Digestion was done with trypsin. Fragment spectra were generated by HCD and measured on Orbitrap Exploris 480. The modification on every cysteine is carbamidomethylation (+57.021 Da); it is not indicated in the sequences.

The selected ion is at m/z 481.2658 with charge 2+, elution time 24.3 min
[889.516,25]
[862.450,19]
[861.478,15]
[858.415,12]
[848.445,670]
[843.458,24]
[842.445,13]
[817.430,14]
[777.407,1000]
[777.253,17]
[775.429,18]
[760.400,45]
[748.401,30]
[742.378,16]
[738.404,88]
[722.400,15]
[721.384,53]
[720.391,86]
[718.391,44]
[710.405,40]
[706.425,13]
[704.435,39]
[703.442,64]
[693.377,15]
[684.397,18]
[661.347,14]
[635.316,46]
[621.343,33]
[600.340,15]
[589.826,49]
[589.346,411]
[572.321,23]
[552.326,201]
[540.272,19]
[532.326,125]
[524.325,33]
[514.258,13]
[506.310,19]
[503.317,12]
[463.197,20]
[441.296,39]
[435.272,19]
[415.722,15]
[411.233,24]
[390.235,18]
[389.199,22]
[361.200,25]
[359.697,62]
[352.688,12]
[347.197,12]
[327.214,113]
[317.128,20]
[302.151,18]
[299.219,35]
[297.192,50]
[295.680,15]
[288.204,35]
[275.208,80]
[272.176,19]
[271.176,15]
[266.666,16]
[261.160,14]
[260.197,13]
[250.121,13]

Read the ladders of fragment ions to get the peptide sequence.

From precursor m/z 481.2658 and charge 2+, the neutral mass comes to 960.517 Da.

y series, read from the C-terminus, beginning at water plus a proton (19.018):
y2 288.204: +269.186 = possibly L/I + R (order not shown)
y3 435.272: +147.068 = F
y4 532.326: +97.054 = P
y5 589.346: +57.020 = G
y6 720.391: +131.045 = M
y7 777.407: +57.016 = G
y8 848.445: +71.038 = A
Beyond the last y ion, up to the whole peptide (MH+): 113.08 = L/I

Putting the steps together: LAGMGPF[gap 269.186]. This is not a full sequence. Mass does not tell L from I, so L stands for either.

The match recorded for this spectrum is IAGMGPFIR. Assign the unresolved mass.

Gap 269.186 -> IR (269.185)
Total: 960.522 Da calculated, 960.517 Da from the precursor.

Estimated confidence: confident, 99%
Annotated peaks:
y2: 288.204
y3: 435.272
y4: 532.326
y4(2+): 266.666
y5: 589.346
y6: 720.391
y7: 777.407
y8: 848.445
y2-17: 271.176
y5-17: 572.321
internal-FI: 261.160
internal-GPF: 302.151
internal-AGMG: 317.128